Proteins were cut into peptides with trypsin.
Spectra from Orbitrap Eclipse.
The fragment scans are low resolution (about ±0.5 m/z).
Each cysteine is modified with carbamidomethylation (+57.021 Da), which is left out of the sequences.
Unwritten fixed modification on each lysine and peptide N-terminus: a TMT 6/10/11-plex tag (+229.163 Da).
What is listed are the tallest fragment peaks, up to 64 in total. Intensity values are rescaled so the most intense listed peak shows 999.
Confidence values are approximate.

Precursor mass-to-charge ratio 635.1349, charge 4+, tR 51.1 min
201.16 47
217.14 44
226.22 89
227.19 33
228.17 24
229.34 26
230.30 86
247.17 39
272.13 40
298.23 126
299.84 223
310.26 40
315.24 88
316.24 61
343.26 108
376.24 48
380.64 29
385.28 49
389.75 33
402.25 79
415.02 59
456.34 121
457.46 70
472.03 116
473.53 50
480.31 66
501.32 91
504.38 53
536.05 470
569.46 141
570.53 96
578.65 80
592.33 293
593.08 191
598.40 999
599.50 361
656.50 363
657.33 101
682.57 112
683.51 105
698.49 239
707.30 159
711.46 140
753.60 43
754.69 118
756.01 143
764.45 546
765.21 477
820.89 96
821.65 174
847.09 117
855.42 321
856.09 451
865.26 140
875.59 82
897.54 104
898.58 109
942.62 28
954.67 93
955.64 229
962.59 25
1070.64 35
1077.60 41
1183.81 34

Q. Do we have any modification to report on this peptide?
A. Negative.

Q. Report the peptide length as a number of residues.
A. The peptide has 18 residues.

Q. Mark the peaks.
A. [(272.13, "y2-NH3"), (299.84, "y5 2+"), (385.28, "y3-NH3"), (402.25, "y3"), (415.02, "b3 2+"), (472.03, "b4 2+"), (501.32, "y4"), (536.05, "b5 2+"), (592.33, "b6 2+"), (598.40, "y5"), (599.50, "y5 iso1"), (656.50, "b7 2+"), (682.57, "b2-H2O"), (707.30, "b8 2+"), (711.46, "y6"), (764.45, "b9 2+"), (820.89, "b10 2+"), (855.42, "y15 2+"), (897.54, "y8"), (942.62, "b4"), (1070.64, "b5"), (1183.81, "b6")]

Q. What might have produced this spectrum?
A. KLQNQLQTDLSVIPVINR (prob. 99%)

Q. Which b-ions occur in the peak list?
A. b3, b4, b5, b6, b7, b8, b9 and b10.